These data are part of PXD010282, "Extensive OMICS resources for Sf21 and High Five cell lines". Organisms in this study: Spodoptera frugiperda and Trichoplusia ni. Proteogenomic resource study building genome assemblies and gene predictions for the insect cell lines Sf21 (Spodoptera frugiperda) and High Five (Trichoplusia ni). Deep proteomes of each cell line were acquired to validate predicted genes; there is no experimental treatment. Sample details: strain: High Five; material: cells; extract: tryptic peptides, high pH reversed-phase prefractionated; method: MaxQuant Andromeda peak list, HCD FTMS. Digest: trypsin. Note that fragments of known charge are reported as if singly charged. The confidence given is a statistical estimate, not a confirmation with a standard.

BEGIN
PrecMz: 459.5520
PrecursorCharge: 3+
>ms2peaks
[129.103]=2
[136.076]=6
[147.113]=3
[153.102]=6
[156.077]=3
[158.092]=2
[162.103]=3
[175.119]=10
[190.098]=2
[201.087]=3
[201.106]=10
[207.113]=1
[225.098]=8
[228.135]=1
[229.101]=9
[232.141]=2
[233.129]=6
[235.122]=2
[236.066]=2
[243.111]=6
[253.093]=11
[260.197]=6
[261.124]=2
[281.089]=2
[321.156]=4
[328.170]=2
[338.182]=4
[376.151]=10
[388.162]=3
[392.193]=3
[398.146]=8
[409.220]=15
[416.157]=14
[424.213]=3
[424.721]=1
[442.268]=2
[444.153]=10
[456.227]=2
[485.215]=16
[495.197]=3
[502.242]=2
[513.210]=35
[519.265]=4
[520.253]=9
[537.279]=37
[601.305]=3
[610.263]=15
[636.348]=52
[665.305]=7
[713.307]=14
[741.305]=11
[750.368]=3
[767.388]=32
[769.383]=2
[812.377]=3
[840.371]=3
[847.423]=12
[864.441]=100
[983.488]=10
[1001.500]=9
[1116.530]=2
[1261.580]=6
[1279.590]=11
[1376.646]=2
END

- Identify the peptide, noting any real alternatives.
  PYDHPMVQAYR
Assignment confidence: 99%

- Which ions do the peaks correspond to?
  175.119: y_1, 338.182: y_2, 409.220: y_3, 537.279: y_4, 636.348: y_5, 767.388: y_6, 864.441: y_7, 1001.500: y_8, 1116.530: y_9, 1279.590: y_10, 261.124: b_2, 376.151: b_3, 513.210: b_4, 610.263: b_5, 741.305: b_6, 840.371: b_7, 158.092: y_1-17, 321.156: y_2-17, 392.193: y_3-17, 519.265: y_4-18, 520.253: y_4-17, 750.368: y_6-17, 424.213: y_7-17^2, 1261.580: y_10-18, 243.111: b_2-18, 495.197: b_4-18, 233.129: a_2, 485.215: a_4, 713.307: a_6, 812.377: a_7, 1376.646: p, 201.106: internal PM-28, 225.098: internal DH-28, 228.135: internal VQ, 229.101: internal PM, 253.093: internal DH, 328.170: internal PMV, 416.157: internal YDH, 456.227: internal PMVQ, 136.076: imm. Y

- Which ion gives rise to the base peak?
  Peak m/z 864.441 -> y_7: the last 7 residues (PMVQAYR), charge 1+.

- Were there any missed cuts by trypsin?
  There are none.

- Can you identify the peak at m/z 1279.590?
  The peak at m/z 1279.590 belongs to y_10, i.e. the last 10 residues (YDHPMVQAYR), charge 1+.